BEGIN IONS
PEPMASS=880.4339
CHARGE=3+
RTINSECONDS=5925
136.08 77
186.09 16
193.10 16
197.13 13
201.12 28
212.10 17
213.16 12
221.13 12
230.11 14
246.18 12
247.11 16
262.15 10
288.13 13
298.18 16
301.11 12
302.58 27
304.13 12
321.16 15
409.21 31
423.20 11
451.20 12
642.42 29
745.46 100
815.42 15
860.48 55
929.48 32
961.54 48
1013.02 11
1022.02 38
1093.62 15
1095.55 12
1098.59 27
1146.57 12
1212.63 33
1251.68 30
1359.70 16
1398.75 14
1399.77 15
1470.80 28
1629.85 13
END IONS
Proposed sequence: GAGYTFGQDIAAQFNHTN[Deamidated]GLSLISR (confidence 99%)
Mods: deamidation on N18
Molecular formula: C116H175N33O38
Theoretical neutral mass: 2638.2776 Da
Precursor mass error: +0.9 ppm
Share of listed intensity explained: 58%
Bonds covered: 12 of 24
Observed mass: 2638.280 Da
Order not fixed by the main ion series: G1-G3, Y4-T5, G7-Q8, D9-I10, A11-Q13, G19-I23, S24-R25
Explained peaks: 136.08 (immonium Y), 186.09 (b3), 201.12 (int. LS), 262.15 (y2), 301.11 (int. GQD), 745.46 (y7), 815.42 (y15++), 860.48 (y8), 929.48 (y17++), 961.54 (y9), 1013.02 (y19-H2O++), 1022.02 (y19++), 1095.55 (y20++), 1098.59 (y10), 1212.63 (y11), 1359.70 (y12), 1629.85 (y15)

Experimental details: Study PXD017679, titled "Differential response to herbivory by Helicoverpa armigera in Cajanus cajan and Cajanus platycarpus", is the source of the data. In terms of species, the sample is from Cajanus cajan. Sample details: material: leaf. Digestion: trypsin. The measurements were made on Q Exactive HF.